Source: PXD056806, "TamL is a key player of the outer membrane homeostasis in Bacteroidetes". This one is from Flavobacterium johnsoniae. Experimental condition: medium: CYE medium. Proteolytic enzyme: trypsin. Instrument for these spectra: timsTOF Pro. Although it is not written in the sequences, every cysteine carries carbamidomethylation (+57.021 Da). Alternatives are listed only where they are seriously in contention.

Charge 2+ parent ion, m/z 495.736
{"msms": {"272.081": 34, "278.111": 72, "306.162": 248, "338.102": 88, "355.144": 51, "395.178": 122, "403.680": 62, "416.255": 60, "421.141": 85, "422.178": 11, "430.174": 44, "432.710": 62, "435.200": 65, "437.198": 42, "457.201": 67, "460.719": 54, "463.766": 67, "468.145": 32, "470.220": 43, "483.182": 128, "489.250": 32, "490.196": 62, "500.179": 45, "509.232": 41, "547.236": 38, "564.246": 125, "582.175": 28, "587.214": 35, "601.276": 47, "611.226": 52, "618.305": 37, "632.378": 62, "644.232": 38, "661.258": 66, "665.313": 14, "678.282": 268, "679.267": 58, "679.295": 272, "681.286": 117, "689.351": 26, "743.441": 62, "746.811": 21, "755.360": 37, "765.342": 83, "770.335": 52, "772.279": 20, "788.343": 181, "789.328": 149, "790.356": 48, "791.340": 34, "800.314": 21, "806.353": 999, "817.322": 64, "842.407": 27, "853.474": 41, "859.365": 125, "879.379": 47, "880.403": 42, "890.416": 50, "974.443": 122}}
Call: ALQNEEMR
Confidence in the match: confident, 99%
Could also be: none in contention
Cleavages seen: 5 of 7
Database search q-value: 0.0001
Measured neutral mass: 989.457 Da
Assigned peaks:
m/z 806.353: y_6
m/z 678.282: y_5
m/z 306.162: y_2
m/z 788.343: y_6-18
m/z 789.328: y_6-17
m/z 564.246: y_4
m/z 661.258: y_5-17
m/z 435.200: y_3
m/z 403.680: y_6^2+